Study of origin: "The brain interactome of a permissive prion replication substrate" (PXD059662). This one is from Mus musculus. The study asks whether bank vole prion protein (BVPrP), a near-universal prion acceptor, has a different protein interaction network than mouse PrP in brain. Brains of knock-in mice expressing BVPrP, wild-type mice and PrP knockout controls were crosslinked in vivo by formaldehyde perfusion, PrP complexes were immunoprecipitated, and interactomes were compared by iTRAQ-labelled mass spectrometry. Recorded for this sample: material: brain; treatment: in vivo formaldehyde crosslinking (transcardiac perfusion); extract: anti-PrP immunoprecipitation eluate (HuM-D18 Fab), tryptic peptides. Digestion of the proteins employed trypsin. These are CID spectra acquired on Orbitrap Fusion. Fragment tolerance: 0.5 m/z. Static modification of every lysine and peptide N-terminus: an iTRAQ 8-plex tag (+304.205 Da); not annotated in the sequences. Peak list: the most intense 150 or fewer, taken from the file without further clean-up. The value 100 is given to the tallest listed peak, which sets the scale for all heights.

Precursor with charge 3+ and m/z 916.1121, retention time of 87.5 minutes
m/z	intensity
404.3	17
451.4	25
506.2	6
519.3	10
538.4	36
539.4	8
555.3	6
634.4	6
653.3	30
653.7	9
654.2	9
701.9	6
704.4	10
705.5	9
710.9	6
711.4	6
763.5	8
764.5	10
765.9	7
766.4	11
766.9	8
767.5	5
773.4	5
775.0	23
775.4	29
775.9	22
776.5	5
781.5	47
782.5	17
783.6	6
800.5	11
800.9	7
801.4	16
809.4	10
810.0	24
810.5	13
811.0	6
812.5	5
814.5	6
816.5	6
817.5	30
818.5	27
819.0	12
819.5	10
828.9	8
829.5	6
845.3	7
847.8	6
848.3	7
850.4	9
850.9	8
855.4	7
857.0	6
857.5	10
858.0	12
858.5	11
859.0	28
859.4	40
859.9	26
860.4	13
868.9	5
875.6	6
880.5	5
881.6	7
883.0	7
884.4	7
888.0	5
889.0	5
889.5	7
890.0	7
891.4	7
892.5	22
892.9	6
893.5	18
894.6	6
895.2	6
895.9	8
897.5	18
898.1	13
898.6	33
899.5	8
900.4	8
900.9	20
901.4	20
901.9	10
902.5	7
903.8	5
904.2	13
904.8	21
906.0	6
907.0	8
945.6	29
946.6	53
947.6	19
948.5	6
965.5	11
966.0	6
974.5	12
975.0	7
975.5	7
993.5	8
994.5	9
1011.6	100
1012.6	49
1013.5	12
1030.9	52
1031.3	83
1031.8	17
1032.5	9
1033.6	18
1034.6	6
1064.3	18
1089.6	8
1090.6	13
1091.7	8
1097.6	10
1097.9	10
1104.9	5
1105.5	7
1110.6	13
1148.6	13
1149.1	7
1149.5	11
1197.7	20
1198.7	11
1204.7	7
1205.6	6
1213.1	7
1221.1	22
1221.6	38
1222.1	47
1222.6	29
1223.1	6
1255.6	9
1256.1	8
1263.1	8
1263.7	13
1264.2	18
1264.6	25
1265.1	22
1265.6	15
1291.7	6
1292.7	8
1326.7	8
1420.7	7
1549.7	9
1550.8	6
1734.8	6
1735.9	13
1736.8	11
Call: VDNALQ[Deamidated]SGN[Deamidated]SQESVTEQDSK [about even]; alternatively VDNALQ[Deamidated]SGNSQ[Deamidated]ESVTEQDSK [less likely]; alternatively VDN[Deamidated]ALQSGN[Deamidated]SQESVTEQDSK [less likely]; alternatively VDNALQSGN[Deamidated]SQ[Deamidated]ESVTEQDSK [less likely]
These differ only in where the modification sits.
Peak assignments under the best match: 404.3 b1, 451.4 y1, 519.3 b2, 538.4 y2, 539.4 y2 isotope, 653.3 y3, 704.4 b4, 710.9 b11++, 763.5 y4-H2O, 764.5 y4-NH3, 766.4 b12-H2O++, 775.4 b12++, 781.5 y4, 782.5 y4 isotope, 800.5 b5-NH3, 810.0 b13-H2O++, 817.5 b5, 819.0 b13++, 828.9 y12++, 857.5 y13++, 859.4 b14-H2O++, 900.9 y14++, 946.6 b6, 947.6 b6 isotope, 965.5 y15++, 974.5 b16-H2O++, 993.5 y6-H2O, 994.5 y6-NH3, 1011.6 y6, 1012.6 y6 isotope, 1033.6 b7, 1034.6 b7 isotope, 1090.6 b8, 1091.7 b8 isotope, 1110.6 y7, 1148.6 b19++, 1197.7 y8, 1198.7 y8 isotope, 1292.7 b10, 1326.7 y9, 1420.7 b11, 1549.7 b12, 1550.8 b12 isotope, 1735.9 b14, 1736.8 b14 isotope